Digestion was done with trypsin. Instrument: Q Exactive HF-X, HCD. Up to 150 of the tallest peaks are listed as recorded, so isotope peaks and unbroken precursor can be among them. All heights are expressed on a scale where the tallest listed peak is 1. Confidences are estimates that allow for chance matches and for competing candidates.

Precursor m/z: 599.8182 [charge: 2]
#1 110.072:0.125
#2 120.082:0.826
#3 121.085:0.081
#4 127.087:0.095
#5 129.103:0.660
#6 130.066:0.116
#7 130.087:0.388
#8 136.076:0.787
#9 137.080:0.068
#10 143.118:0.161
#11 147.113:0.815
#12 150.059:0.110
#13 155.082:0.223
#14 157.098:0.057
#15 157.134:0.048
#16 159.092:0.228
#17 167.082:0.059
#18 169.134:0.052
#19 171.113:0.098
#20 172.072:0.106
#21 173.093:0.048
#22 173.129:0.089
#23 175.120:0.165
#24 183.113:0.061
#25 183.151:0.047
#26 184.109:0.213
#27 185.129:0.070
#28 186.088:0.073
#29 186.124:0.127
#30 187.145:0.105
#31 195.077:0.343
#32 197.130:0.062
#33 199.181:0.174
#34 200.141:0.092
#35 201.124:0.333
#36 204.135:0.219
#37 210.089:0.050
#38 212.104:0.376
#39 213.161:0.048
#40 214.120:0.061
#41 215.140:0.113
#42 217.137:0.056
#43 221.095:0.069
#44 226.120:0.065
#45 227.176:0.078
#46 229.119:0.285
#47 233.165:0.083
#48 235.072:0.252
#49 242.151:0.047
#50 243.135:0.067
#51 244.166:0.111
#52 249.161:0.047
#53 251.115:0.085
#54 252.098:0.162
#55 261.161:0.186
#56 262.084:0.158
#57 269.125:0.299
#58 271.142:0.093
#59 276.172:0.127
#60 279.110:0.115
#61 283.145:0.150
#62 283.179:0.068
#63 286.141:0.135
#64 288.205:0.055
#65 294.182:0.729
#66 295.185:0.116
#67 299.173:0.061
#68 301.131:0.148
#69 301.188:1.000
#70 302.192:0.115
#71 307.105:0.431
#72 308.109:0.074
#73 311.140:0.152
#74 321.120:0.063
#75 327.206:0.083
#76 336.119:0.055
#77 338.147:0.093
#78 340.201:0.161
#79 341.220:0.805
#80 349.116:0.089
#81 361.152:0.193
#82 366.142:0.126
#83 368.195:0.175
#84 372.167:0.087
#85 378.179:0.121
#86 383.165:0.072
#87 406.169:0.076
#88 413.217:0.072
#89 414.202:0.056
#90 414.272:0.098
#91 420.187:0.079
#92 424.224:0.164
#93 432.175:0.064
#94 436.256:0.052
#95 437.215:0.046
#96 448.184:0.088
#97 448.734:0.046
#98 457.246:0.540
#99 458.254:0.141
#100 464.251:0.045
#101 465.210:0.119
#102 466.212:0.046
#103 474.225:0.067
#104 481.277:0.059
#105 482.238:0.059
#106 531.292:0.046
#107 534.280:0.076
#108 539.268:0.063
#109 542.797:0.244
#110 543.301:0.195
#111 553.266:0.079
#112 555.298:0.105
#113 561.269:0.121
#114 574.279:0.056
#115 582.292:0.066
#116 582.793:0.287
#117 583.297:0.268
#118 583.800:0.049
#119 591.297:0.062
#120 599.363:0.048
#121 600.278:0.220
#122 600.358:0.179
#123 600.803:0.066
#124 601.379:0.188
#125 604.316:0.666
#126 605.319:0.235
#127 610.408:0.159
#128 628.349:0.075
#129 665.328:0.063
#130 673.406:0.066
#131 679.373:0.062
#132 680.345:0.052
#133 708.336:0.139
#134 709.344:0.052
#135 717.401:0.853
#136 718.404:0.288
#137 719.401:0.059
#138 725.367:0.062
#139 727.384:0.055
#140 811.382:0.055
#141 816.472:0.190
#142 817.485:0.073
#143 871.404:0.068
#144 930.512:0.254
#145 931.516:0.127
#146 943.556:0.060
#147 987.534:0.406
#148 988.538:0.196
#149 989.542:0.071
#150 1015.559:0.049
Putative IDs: {"NPGNVLFYFK": "99%"}
Formula: C59H83N13O14
Theoretical neutral mass: 1197.6182 Da
Backbone bonds with an ion: 9 of 9
Precursor neutral mass: 1197.622 Da
Matched peaks:
y5 717.401
Imm-F 120.082
y1 147.113
Imm-Y 136.076
y2 294.182
y4 604.316
y1-H2O 129.103
y3 457.246
y8 987.534
y1-NH3 130.087
b2 212.104
b2-NH3 195.077
b3 269.125
y5 iso1 718.404
y7 930.512
y9²⁺ 542.797
y4 iso1 605.319
internal PG 155.082
a2 184.109
y8 iso1 988.538
y9²⁺ iso1 543.301
y6 816.472
internal LF 261.161
internal PGNV 368.195
internal LFY 424.224
b3-NH3 252.098
internal FY 311.140
internal FY-CO 283.145
y3 iso1 458.254
y7 iso1 931.516
y2-H2O 276.172
internal NV-CO 186.124
b4-NH3 366.142
b5-NH3 465.210
y2 iso1 295.185
internal GN 172.072
internal PG-CO 127.087
internal GNV 271.142
b3-H2O 251.115
internal LF-CO 233.165
internal NVL 327.206
Imm-F iso1 121.085
y9-NH3²⁺ 534.280
internal PGNVLF 628.349
b4 383.165
y8 iso2 989.542
Imm-Y iso1 137.080
b7-NH3 725.367
internal NV 214.120
y5 iso2 719.401
b5 482.238
internal PGNVL 481.277
internal VL 213.161
b5-NH3 iso1 466.212